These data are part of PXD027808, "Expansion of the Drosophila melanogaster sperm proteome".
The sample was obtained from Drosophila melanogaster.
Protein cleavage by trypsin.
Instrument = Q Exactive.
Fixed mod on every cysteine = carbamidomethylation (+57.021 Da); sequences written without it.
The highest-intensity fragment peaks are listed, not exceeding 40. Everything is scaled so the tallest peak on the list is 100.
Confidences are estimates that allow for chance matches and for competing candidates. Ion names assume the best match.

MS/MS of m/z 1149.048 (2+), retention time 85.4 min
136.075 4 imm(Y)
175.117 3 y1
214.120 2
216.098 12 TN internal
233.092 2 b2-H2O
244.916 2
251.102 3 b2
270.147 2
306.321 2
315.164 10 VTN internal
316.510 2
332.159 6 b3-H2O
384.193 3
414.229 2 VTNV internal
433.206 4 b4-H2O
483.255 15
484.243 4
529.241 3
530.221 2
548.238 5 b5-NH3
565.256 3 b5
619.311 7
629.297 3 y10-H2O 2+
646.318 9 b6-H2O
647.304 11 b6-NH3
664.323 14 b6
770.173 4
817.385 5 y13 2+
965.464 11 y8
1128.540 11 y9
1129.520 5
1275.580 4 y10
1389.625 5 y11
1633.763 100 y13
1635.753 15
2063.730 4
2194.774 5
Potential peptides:
- YSVTNVPFNFYTTSEMLQR 0.90
Formula: C104H153N25O32S | Cleavages seen: 8 of 18 | Protein: Male fertility factor kl5 (kl-5, Q5LJN5) | Protein positions: 2571-2589 | Organism: Drosophila melanogaster | Neutral mass: 2296.081 Da | Stretches of unproven order: Y1-S2, V3-N5, P7-F8, T12-Q18